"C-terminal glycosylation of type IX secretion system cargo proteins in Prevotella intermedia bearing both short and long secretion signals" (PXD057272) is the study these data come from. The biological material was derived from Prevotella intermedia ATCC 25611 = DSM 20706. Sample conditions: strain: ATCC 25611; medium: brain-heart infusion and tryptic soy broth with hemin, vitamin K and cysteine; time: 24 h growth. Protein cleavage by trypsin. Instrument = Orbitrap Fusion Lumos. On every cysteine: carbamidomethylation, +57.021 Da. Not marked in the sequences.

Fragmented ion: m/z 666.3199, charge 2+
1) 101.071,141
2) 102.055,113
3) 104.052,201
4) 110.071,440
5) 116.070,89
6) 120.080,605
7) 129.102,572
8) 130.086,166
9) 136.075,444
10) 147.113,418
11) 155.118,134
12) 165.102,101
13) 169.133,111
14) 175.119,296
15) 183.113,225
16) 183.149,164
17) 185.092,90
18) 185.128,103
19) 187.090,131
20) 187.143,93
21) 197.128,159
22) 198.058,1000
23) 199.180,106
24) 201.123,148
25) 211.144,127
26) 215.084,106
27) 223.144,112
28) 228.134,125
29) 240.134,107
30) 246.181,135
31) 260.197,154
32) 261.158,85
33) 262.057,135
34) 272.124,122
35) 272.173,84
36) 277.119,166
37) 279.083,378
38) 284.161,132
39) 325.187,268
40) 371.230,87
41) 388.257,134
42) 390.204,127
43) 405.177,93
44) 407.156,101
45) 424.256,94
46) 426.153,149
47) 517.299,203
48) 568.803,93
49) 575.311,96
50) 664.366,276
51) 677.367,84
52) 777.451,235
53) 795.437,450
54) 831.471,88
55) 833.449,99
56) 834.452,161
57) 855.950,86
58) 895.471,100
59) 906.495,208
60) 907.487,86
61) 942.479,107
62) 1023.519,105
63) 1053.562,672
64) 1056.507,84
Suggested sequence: MM[Oxidation]FELFEQLK (0.80) / M[Oxidation]MFELFEQLK (0.20)
The fragments leave the site open.
Neutral mass: 1330.625 Da
Annotated peaks, taking the likeliest candidate:
| m/z | ion |
|---|---|
| 147.113 | y1 +K |
| 260.197 | y2 +L |
| 388.257 | y3 +Q |
| 517.299 | y4 +E |
| 664.366 | y5 +F |
| 777.451 | y6 +L |
| 906.495 | y7 +E |
| 1053.562 | y8 +F |
| 279.083 | b2 +MM[Oxidation] |
| 426.153 | b3 +F |
| 129.102 | y1-H2O |
| 130.086 | y1-NH3 |
| 371.230 | y3-NH3 |
| 215.084 | b2-CH4SO |
| 390.204 | internal-FEL |
| 405.177 | internal-FEQ |
| 101.071 | imm Q |
| 102.055 | imm E |
| 104.052 | imm M |
| 120.080 | imm F |